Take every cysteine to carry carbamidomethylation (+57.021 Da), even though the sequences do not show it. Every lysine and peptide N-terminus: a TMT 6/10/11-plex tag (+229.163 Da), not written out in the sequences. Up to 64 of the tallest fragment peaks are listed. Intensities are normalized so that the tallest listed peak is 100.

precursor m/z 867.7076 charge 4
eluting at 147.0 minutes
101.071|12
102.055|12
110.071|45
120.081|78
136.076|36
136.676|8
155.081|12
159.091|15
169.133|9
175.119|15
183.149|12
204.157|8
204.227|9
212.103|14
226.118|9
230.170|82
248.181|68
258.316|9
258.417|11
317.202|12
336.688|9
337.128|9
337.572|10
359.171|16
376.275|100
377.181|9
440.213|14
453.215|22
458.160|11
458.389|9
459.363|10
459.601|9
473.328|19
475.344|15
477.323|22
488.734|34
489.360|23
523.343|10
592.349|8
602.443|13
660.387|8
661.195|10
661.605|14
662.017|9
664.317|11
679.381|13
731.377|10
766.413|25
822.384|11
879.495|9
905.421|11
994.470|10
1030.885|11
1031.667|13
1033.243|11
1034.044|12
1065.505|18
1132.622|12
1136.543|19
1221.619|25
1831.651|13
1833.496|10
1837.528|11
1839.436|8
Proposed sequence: SMSETGTAAAPGVSSELLSVAAQTLLSSDTK
Confidence: strong
Calculated mass: 3466.8118 Da | Precursor error: -3.0 ppm | Intensity explained: 33% | Bond coverage: 12 of 30 | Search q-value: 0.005 | From protein: Protein capicua homolog (Cic, Q924A2) | Species: Mus musculus | Order not shown by the fragments: M2-E4, T5-G6, T7-A8, P11-L25
Interpreted peaks:
- imm Q, 101.071
- imm E, 102.055
- int(APG), 226.118
- tag ion, 230.170
- b1, 317.202
- y1, 376.275
- y2, 477.323
- y3, 592.349
- b4, 664.317
- y4, 679.381
- y5, 766.413
- b6, 822.384
- y6, 879.495
- b7-H2O, 905.421
- b8, 994.470
- b9, 1065.505
- b10, 1136.543

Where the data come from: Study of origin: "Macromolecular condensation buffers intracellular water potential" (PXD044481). Sample species: Mus musculus. Sample details: material: primary lung fibroblasts; tmt channels: control, hypoosmotic, hyperosmotic, low temperature, high temperature (duplicates) mixed in one run. Cleavage enzyme: trypsin. Fragmentation was carried out by HCD, with Q Exactive as the instrument.